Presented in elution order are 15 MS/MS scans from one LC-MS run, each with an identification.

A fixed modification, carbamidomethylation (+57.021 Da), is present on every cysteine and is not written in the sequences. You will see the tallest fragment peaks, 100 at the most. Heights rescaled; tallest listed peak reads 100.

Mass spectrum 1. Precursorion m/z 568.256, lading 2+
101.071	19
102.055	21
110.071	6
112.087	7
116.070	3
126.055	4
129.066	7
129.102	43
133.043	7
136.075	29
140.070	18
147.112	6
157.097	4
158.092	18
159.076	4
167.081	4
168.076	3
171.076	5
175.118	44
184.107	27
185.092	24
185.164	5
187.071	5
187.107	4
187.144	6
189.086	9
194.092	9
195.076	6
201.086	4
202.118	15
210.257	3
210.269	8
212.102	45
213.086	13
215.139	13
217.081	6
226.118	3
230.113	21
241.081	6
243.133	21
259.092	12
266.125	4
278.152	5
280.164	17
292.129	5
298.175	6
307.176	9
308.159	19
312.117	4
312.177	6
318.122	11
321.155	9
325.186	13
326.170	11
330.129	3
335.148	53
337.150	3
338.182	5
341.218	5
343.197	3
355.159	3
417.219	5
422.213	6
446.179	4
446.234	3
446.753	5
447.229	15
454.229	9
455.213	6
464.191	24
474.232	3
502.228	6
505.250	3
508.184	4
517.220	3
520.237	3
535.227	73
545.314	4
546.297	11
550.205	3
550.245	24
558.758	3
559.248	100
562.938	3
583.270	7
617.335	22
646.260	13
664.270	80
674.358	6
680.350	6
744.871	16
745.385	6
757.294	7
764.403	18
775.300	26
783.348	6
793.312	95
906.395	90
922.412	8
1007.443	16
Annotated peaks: y1 +R 175.118, y2 +C 335.148, y3 +E 464.191, y4 +A 535.227, y5 +E 664.270, y6 +E 793.312, y7 +L 906.395, y8 +T 1007.443, b2 +QT 230.113, b3 +L 343.197, y1-NH3 158.092, y2-NH3 318.122, y3-H2O 446.179, y4-H2O 517.220, y5-H2O 646.260, y6-H2O 775.300, b2-H2O 212.102, b2-NH3 213.086, b3-H2O 325.186, b3-NH3 326.170, b4-H2O 454.229, b4-NH3 455.213, b5-H2O 583.270, b7-H2O 783.348, a1 101.071, a2 202.118, parent-H2O++ 559.248, internal TL-CO 187.144, internal EA 201.086, internal TL 215.139, internal EE-H2O 241.081, internal LE 243.133, internal EE 259.092, internal EEA-H2O 312.117, internal EEA 330.129, imm E 102.055, imm R-NH3 112.087, imm C(cam) 133.043
Top hit: QTLEEAECR
Reliability: 0.99

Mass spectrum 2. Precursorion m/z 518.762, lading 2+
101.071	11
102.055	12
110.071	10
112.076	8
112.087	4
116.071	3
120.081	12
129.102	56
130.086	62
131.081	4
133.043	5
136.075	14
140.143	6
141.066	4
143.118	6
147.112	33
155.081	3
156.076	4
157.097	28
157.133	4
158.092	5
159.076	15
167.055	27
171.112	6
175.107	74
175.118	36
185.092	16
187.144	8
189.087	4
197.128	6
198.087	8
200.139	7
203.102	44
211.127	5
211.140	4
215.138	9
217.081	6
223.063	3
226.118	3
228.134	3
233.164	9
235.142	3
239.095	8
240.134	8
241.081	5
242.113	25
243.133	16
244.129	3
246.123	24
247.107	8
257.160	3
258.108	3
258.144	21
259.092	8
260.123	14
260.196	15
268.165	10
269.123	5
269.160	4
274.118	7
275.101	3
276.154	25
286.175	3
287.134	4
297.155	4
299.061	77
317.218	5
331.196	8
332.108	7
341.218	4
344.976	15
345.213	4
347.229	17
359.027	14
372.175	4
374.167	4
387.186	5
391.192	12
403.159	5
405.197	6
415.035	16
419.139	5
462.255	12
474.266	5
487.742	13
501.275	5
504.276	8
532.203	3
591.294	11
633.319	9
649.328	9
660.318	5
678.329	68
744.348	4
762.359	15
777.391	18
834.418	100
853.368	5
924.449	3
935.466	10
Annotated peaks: y1 +K 147.112, y2 +L 260.196, y3 +S 347.229, y4 +D 462.255, y5 +E 591.294, y6 +S 678.329, y7 +V 777.391, y8 +G 834.418, y9 +T 935.466, b2 +TT 203.102, b3 +G 260.123, y1-H2O 129.102, y1-NH3 130.086, y6-H2O 660.318, b2-H2O 185.092, b3-H2O 242.113, a2 175.107, internal GVS-H2O 226.118, internal TGV-H2O 240.134, internal GVS 244.129, internal TGV 258.144, internal SED 332.108, internal SEDS 419.139, imm E 102.055
Top hit: TTGVSEDSLK
Reliability: 0.99

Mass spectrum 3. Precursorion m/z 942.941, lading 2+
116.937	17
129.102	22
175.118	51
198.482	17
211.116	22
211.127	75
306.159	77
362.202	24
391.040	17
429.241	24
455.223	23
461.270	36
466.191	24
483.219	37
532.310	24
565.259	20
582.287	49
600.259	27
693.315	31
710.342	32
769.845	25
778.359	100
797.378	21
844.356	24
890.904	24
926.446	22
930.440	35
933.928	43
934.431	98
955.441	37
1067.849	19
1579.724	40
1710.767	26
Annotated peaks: y1 +R 175.118, y2 +M 306.159, y7 955.441, y9++ +ED 600.259, y12++ +VKE 778.359, b8 930.440, b13 1579.724, b14 +M 1710.767, y12-NH3++ 769.845, parent-H2O++ 933.928, parent-NH3++ 934.431
Top hit: ITDVKEEDSNRYEMR
Reliability: 0.90

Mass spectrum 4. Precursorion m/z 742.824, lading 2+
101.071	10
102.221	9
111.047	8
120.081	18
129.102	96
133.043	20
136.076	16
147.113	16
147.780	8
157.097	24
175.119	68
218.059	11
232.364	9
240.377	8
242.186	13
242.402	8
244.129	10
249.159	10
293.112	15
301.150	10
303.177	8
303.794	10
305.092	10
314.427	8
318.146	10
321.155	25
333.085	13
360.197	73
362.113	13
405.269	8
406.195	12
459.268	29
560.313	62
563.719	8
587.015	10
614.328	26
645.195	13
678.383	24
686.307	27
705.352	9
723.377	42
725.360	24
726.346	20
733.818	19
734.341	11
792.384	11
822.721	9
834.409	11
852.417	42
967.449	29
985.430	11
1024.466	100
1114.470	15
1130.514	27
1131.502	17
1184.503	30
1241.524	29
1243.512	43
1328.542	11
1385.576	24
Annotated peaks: y1 +R 175.119, y2 +Q 303.177, y3 +G 360.197, y4 +V 459.268, y5 +T 560.313, y6 +Y 723.377, y7 +E 852.417, y8 +D 967.449, y9 +G 1024.466, y10 +C 1184.503, y11 +G 1241.524, y12 +S 1328.542, y13 +G 1385.576, b2 +VG 157.097, b3 +S 244.129, b4 +G 301.150, y7-H2O 834.409, a2 129.102, parent-H2O++ 733.818, internal GC 218.059, internal EY 293.112, internal SGC 305.092, internal CGD 333.085, internal GSGC 362.113, imm Q 101.071, imm C(cam) 133.043, imm Y 136.076
Top hit: VGSGCGDEYTVGQR
Reliability: 0.99

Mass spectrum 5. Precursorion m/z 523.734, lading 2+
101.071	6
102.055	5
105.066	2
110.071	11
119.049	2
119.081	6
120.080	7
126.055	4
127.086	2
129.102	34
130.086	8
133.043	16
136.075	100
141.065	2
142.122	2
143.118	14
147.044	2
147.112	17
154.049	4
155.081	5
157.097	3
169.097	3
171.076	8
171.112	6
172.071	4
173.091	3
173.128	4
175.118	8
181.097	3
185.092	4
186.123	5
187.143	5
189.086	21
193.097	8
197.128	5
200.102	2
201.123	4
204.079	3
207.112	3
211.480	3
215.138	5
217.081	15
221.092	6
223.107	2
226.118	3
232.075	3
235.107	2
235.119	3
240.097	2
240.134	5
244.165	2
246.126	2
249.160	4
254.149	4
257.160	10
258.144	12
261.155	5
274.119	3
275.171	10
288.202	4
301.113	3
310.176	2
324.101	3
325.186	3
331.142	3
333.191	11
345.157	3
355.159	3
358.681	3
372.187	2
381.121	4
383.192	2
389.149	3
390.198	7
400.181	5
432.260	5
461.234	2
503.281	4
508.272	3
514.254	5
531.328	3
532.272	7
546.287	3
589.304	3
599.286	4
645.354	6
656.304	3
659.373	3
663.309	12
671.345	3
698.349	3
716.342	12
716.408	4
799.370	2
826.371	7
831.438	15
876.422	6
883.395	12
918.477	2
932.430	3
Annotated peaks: y1 +K 147.112, y2 +Q 275.171, y5 +DCL 663.309, y6 +Y 826.371, y7 +G 883.395, b2 +YG 221.092, y1-H2O 129.102, y1-NH3 130.086, y2-H2O 257.160, y2-NH3 258.144, a2 193.097, internal DCL 389.149, imm Q 101.071, imm C(cam) 133.043, imm Y 136.075
Top hit: YGYDCLQK
Reliability: 0.98

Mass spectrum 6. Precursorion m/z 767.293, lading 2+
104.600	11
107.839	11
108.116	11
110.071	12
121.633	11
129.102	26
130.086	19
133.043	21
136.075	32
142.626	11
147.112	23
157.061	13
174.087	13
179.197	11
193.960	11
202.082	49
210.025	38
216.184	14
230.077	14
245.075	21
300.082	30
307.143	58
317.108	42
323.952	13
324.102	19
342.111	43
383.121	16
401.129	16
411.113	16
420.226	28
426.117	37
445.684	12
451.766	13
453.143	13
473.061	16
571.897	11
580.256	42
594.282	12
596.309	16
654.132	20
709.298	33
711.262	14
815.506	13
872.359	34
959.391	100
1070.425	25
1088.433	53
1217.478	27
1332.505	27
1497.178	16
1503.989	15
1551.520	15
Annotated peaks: y1 +K 147.112, y2 +C 307.143, y3 +L 420.226, y4 +C 580.256, y5 +E 709.298, y6 +Y 872.359, y7 +S 959.391, y8 +E 1088.433, y9 +E 1217.478, y10 +D 1332.505, b2 +SN 202.082, b3 +D 317.108, y1-H2O 129.102, y1-NH3 130.086, y8-H2O 1070.425, b3-NH3 300.082, a2 174.087, internal ND 230.077, internal DE 245.075, internal YEC 453.143, imm C(cam) 133.043, imm Y 136.075
Top hit: SNDEESYECLCK
Reliability: 0.99

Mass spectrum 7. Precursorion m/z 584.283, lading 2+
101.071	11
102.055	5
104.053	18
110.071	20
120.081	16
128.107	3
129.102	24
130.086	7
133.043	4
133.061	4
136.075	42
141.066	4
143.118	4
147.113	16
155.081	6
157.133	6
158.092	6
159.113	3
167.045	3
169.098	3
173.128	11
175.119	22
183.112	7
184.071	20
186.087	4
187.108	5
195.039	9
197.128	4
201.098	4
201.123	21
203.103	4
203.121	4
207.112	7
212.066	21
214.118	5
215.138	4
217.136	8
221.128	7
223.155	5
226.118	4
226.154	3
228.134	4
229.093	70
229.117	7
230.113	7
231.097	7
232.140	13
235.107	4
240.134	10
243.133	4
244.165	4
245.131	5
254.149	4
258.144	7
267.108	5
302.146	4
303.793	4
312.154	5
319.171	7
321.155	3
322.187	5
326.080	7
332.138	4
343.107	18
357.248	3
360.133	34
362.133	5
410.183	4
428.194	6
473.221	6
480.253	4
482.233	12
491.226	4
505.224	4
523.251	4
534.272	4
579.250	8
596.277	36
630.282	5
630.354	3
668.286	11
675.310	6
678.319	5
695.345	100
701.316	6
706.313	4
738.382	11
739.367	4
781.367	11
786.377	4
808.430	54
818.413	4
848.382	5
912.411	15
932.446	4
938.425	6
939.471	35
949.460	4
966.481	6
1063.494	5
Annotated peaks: y1 +R 175.119, y2 +G 232.140, y3 +S 319.171, y4 +Y 482.233, y5 +N 596.277, y6 +V 695.345, y7 +I 808.430, y8 +M 939.471, b2 +NN 229.093, b3 +M 360.133, b4 +I 473.221, y1-NH3 158.092, y3-NH3 302.146, y5-NH3 579.250, y6-NH3 678.319, b2-NH3 212.066, b3-NH3 343.107, a2 201.098, a3 332.138, internal VN 214.118, internal MI-CO 217.136, internal MI 245.131, imm M 104.053, imm Y 136.075
Top hit: NNMIVNYSGR
Reliability: 0.99
Apparently also in the isolation window: ASVMLYDNEK (2+), giving y1 147.113, b3 258.144, y4 505.224, y5 668.286, y6 781.367, y7 912.411

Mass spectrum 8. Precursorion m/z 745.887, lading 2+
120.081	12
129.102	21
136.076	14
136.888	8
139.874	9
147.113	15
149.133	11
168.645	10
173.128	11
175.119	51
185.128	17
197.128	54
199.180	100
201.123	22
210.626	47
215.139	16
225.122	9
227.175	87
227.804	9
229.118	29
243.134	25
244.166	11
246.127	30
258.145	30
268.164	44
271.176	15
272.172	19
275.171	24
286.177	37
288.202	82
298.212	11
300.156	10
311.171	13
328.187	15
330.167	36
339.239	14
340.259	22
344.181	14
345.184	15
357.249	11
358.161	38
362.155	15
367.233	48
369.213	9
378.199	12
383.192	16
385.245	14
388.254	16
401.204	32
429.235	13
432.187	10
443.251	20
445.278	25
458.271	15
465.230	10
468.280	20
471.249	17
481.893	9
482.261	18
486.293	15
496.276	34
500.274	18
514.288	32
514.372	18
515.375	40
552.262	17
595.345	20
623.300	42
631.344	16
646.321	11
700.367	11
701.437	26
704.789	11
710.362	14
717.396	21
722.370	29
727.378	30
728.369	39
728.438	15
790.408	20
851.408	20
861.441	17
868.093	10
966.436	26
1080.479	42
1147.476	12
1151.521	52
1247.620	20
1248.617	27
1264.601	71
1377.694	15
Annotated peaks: y1 +K 147.113, y4 +SSG 378.199, y5 +S 465.230, y6 +S 552.262, y7 +A 623.300, y8 +V 722.370, y9 +E 851.408, y10 +D 966.436, y11 +N 1080.479, y12 +A 1151.521, y13 +L 1264.601, y14 +I 1377.694, b2 +II 227.175, b3 +L 340.259, y1-H2O 129.102, a2 199.180, internal VAS 258.145, internal ILA 298.212, internal EVA 300.156
Top hit: IILANDEVASSSSGK
Reliability: 0.99

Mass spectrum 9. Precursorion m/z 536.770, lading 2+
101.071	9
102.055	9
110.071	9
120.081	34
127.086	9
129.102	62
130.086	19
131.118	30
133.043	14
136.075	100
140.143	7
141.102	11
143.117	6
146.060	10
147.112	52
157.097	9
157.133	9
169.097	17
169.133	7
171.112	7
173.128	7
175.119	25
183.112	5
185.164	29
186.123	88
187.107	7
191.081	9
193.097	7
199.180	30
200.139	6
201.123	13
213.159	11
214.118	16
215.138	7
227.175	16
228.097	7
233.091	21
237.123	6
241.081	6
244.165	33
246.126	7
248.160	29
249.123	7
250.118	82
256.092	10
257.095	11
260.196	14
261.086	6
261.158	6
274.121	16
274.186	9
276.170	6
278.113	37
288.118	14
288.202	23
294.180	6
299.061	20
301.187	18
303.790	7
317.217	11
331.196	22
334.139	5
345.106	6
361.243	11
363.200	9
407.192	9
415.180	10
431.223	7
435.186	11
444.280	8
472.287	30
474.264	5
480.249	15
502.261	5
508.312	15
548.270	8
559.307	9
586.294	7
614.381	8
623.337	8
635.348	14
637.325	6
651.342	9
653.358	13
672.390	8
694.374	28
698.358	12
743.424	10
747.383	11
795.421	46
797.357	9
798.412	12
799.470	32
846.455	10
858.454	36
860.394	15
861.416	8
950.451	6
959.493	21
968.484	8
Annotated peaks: y1 +K 147.112, y2 +T 248.160, y3 +I 361.243, y4 +F 508.312, y5 +D 623.337, y6 +A 694.374, y7 +T 795.421, b2 +NY 278.113, y1-H2O 129.102, y1-NH3 130.086, b2-NH3 261.086, a2 250.118, internal TAD 288.118, internal ADF 334.139, internal TADF 435.186, imm F 120.081, imm Y 136.075
Top hit: NYTADFITK
Reliability: 0.99
Apparently also in the isolation window: NVDALDISPK (2+), giving b2 214.118, y2 244.165, y3 331.196, y4 444.280, y5 559.307, y6 672.390, y7 743.424, y8 858.454

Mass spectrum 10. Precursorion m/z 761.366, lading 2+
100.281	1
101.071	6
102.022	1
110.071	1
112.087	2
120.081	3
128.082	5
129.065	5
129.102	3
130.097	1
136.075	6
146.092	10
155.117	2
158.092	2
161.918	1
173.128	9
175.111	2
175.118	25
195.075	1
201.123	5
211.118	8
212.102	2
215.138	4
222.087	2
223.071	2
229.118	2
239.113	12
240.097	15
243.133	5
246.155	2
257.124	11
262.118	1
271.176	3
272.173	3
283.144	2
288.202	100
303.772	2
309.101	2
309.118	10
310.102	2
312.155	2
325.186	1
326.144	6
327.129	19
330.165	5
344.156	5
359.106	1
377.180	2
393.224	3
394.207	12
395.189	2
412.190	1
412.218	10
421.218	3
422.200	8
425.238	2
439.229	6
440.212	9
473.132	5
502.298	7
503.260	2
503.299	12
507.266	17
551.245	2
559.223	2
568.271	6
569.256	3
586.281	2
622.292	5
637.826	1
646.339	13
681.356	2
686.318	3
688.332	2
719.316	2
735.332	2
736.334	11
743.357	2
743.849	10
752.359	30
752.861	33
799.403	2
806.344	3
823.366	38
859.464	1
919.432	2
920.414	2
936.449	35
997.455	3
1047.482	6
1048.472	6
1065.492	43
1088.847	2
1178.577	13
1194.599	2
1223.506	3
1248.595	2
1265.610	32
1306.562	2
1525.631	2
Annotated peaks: y1 +R 175.118, y2 +A 246.155, y3 +F 393.224, y4 +N 507.266, y5 +D 622.292, y6 +N 736.334, y7 +S 823.366, y7++ 412.190, y8 +L 936.449, y9 +E 1065.492, y10 +I 1178.577, y11 +S 1265.610, b2 +QQ 257.124, b3 +S 344.156, b5 +IE 586.281, y1-NH3 158.092, y7-NH3 806.344, y8-NH3 919.432, y9-H2O 1047.482, y9-NH3 1048.472, y12-H2O++ 688.332, b2-H2O 239.113, b2-NH3 240.097, b3-H2O 326.144, b3-NH3 327.129, b4-H2O 439.229, b4-NH3 440.212, b5-H2O 568.271, b5-NH3 569.256, b6-H2O 681.356, b9-H2O 997.455, a1 101.071, parent-H2O++ 752.359, internal SI-CO 173.128, internal SI 201.123, internal IE-CO 215.138, internal IE 243.133, internal NF 262.118, internal SIE-H2O 312.155, internal SIE 330.165, imm R-NH3 112.087, imm F 120.081, parent-H2O++ iso1 752.861
Top hit: QQSIELSNDNFAR
Reliability: 0.99

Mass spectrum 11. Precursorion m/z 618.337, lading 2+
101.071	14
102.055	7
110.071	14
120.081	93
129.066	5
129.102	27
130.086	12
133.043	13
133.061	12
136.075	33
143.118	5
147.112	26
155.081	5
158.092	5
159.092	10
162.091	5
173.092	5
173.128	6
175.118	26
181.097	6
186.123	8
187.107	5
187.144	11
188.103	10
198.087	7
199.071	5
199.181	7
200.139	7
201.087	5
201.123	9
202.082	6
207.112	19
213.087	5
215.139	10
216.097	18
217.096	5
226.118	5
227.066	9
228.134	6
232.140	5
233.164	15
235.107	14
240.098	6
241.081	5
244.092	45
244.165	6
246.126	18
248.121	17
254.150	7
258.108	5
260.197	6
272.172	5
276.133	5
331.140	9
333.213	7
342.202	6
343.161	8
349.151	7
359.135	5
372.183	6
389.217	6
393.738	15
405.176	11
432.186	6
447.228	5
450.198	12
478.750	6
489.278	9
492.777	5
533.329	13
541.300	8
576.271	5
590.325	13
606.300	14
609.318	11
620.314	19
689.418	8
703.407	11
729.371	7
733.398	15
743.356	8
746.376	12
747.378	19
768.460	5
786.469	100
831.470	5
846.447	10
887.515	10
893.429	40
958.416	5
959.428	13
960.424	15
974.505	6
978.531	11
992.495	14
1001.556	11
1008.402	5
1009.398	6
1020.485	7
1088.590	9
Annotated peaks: y1 +K 147.112, y3 +SV 333.213, y5 +SL 533.329, y7 +GV 689.418, y8 +P 786.469, y8++ 393.738, y9 +T 887.515, y10 +N 1001.556, y11 +S 1088.590, b2 +FS 235.107, b3 +N 349.151, b4 +T 450.198, y1-H2O 129.102, y1-NH3 130.086, y8-H2O 768.460, y10-NH3++ 492.777, b2-H2O 217.096, b3-H2O 331.140, b4-H2O 432.186, a2 207.112, internal PGV 254.150, internal PGVSLS 541.300, imm F 120.081
Top hit: FSNTPGVSLSVK
Reliability: 0.99

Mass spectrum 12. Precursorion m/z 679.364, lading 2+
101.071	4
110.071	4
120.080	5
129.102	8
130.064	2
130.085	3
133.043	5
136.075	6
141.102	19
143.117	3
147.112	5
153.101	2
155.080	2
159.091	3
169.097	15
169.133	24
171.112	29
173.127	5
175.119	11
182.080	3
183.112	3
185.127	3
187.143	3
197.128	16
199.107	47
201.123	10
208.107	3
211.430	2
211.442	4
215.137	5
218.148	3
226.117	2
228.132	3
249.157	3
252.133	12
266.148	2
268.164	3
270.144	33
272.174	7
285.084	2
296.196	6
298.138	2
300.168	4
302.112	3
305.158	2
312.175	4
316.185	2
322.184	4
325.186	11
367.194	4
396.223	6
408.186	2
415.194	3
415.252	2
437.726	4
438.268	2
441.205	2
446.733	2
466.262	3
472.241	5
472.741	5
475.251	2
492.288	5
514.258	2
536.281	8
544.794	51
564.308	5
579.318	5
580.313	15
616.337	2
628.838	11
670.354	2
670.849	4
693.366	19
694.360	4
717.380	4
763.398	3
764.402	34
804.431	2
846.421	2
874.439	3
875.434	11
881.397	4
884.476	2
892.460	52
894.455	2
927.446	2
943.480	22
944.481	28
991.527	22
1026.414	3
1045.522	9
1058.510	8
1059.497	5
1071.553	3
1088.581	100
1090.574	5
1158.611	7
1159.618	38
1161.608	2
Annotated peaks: y1 +R 175.119, y2 +F 322.184, y4 +GL 492.288, y5 +S 579.318, y6 +N 693.366, y7 +A 764.402, y8 +Q 892.460, y8++ 446.733, y9 +V 991.527, y10 +P 1088.581, y10++ 544.794, y11 +A 1159.618, y11++ 580.313, y12++ +P 628.838, b2 +TP 199.107, b3 +A 270.144, b4 +P 367.194, b5 +V 466.262, y2-NH3 305.158, y8-NH3 875.434, y8-H2O++ 437.726, y10-NH3 1071.553, y10-NH3++ 536.281, b3-H2O 252.133, a2 171.112, a5 438.268, parent-H2O++ 670.354, parent-NH3++ 670.849, internal PA-CO 141.102, internal PA 169.097, internal PV-CO 169.133, internal PV 197.128, internal VQ 228.132, internal PAP 266.148, internal APV 268.164, internal PVQ 325.186, internal APVQ 396.223, internal PAPVQA 564.308, imm Q 101.071, imm F 120.080
Top hit: TPAPVQANSGLFR
Reliability: 0.99

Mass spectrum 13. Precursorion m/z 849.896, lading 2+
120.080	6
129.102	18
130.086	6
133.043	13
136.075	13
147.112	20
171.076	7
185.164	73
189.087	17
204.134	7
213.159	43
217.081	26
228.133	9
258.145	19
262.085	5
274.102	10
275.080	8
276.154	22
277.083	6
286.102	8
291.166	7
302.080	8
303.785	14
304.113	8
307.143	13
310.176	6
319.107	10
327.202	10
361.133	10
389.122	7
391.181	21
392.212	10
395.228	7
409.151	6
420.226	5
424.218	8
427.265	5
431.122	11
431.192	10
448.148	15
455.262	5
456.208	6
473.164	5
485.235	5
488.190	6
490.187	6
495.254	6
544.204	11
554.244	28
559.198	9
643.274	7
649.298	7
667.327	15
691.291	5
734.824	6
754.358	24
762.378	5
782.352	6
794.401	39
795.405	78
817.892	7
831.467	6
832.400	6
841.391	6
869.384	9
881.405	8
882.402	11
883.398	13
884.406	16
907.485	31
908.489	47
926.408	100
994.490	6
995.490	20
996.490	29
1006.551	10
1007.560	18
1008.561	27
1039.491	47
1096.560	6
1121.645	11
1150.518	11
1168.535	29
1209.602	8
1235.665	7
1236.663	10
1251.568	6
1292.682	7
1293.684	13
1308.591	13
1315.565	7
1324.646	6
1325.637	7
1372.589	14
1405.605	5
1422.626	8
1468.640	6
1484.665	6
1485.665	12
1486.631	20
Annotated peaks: y1 +K 147.112, y2 +E 276.154, y3 +D 391.181, y4 +Y 554.244, y5 +L 667.327, y6 +S 754.358, y7 +D 869.384, y8 +G 926.408, y9 +I 1039.491, y10 +E 1168.535, y11 +M(ox) 1315.565, y12 +G 1372.589, y13 +N 1486.631, b2 +VL 213.159, b3 +N 327.202, y1-H2O 129.102, y1-NH3 130.086, y2-H2O 258.145, y10-H2O 1150.518, y11-CH4SO 1251.568, y12-CH4SO 1308.591, y13-CH4SO 1422.626, b3-NH3 310.176, b6-NH3 643.274, a2 185.164, parent-CH4SO++ 817.892, internal LN 228.133, internal M(ox)E 277.083, internal NGM(ox) 319.107, internal NGM(ox)E 448.148, imm Y 136.075
Top hit: VLNGM(ox)EIGDSLYDEK
Reliability: 0.99

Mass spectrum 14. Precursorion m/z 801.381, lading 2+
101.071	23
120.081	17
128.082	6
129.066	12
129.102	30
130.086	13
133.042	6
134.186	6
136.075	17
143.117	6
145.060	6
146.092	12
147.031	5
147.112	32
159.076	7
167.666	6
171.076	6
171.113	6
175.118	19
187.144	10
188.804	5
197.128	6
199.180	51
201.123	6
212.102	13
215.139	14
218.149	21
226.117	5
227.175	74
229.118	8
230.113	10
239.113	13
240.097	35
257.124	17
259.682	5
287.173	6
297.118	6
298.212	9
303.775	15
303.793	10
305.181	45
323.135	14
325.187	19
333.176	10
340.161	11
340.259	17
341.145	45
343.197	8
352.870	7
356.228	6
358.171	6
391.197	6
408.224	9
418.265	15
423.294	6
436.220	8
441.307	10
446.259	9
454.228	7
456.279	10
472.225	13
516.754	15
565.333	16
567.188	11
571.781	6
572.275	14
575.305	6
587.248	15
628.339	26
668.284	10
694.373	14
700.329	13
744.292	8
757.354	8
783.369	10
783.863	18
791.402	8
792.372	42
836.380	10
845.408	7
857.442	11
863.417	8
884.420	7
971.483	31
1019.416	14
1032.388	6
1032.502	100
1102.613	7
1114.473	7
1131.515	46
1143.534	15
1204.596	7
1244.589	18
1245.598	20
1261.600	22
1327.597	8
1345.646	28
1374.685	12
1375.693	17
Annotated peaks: y1 +K 147.112, y2 +A 218.149, y3 +S 305.181, y4 +L 418.265, y5 +F 565.333, y6 +E 694.373, y7 +Y 857.442, y8 +N 971.483, y9 +C 1131.515, y10 +L 1244.589, y11 +T 1345.646, b2 +QQ 257.124, b3 +T 358.171, y1-H2O 129.102, y1-NH3 130.086, y2-NH3 201.123, y3-H2O 287.173, y9-NH3 1114.473, b2-H2O 239.113, b2-NH3 240.097, b3-H2O 340.161, b3-NH3 341.145, b4-NH3 454.228, b8-H2O 1019.416, a1 101.071, parent-H2O++ 792.372, internal QTL-H2O 325.187, internal QTL 343.197, internal CNYE 567.188, imm F 120.081, imm C(cam) 133.042, imm Y 136.075, y10 iso1 1245.598
Top hit: QQTLCNYEFLSAK
Reliability: 0.99
Apparently also in the isolation window: IILTQPVCTEIGEK (2+), giving b2 227.175, y3 333.176, b3 340.259, b4 441.307, y4 446.259, y5 575.305, y7 836.380, y9 1032.502, y11 1261.600, y12 1374.685

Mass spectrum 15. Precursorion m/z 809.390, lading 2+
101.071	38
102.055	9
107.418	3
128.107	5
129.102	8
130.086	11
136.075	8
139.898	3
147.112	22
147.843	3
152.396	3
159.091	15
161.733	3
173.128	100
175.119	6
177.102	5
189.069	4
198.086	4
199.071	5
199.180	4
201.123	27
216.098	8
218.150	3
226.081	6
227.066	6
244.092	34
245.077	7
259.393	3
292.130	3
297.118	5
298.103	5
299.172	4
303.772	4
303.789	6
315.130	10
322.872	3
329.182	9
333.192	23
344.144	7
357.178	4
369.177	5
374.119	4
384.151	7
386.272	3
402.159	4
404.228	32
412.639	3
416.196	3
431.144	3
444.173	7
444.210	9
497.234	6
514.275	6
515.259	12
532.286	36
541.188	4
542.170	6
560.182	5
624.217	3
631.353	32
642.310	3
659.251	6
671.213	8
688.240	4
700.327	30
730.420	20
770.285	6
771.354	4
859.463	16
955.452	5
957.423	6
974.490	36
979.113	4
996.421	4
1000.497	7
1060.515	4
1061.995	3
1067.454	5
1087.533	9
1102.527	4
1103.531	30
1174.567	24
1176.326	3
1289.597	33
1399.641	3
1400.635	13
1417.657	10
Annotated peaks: y1 +K 147.112, y2 +W 333.192, y3 +A 404.228, y4 +Q 532.286, y5 +V 631.353, y6 +V 730.420, y7 +E 859.463, y8 +D 974.490, y9 +E 1103.531, y10 +A 1174.567, y11 +D 1289.597, y12 +Q 1417.657, b2 +SI 201.123, b3 +Q 329.182, b4 +D 444.210, y1-H2O 129.102, y1-NH3 130.086, y4-H2O 514.275, y4-NH3 515.259, y12-H2O 1399.641, y12-NH3 1400.635, y12-H2O++ 700.327, b5-H2O 497.234, a2 173.128, internal QD-CO 216.098, internal ED-H2O 227.066, internal QD 244.092, internal ED 245.077, internal VQA 299.172, internal QDA 315.130, internal DEV 344.144, internal IQD 357.178, internal EDE 374.119, internal QDAE 444.173, imm Q 101.071, imm E 102.055, imm W 159.091
Top hit: SIQDAEDEVVQAWK
Reliability: 0.99

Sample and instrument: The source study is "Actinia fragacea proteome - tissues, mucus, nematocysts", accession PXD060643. The biological material was derived from Actinia fragacea. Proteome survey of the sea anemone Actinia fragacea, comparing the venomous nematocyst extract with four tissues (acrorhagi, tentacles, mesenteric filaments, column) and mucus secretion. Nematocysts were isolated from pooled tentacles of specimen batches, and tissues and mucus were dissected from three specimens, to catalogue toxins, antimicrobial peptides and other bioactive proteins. Sample conditions: material: nematocysts; extract: SDT buffer protein extract, trypsin digest. Digestion protease: trypsin. Mass spectrometer used: Q Exactive HF.